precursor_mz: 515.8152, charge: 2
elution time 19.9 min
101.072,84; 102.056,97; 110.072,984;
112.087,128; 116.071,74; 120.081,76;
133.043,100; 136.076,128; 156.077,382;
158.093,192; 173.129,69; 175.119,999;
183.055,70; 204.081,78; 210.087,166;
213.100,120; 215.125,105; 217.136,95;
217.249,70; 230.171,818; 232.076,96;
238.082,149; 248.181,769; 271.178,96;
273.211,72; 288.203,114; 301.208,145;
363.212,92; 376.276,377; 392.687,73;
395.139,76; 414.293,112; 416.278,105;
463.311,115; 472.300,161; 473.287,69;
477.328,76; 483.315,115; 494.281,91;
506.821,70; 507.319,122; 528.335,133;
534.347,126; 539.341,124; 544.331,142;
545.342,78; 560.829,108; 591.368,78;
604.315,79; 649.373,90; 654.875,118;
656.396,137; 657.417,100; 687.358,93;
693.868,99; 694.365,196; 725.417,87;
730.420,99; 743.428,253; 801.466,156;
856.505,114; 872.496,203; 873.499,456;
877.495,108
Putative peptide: [+229.1629]-ALNQSLR [98%]
Theoretical neutral mass: 1029.6134 Da
Precursor mass error: +2.4 ppm
Share of listed intensity explained: 32%
Bond coverage: 6 of 6
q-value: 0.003
Order taken from the database: none
Labelled peaks:
101.07 imm(Q)
112.09 imm(R-NH3)
158.09 y1-NH3
175.12 y1
230.17 tag ion
271.18 y2-NH3
273.21 a1
288.20 y2
301.21 b1
414.29 b2
528.34 b3
656.40 b4
725.42 b5-H2O
730.42 y6
743.43 b5
856.51 b6

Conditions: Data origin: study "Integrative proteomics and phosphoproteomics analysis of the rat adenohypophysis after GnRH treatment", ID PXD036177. This sample is of Rattus norvegicus origin. Conditions of this sample: material: adenohypophysis; multiplexed conditions: negative control and GnRH (gonadorelin) treated. enzyme=trypsin. For these measurements the instrument was Q Exactive HF and fragmentation was done by HCD.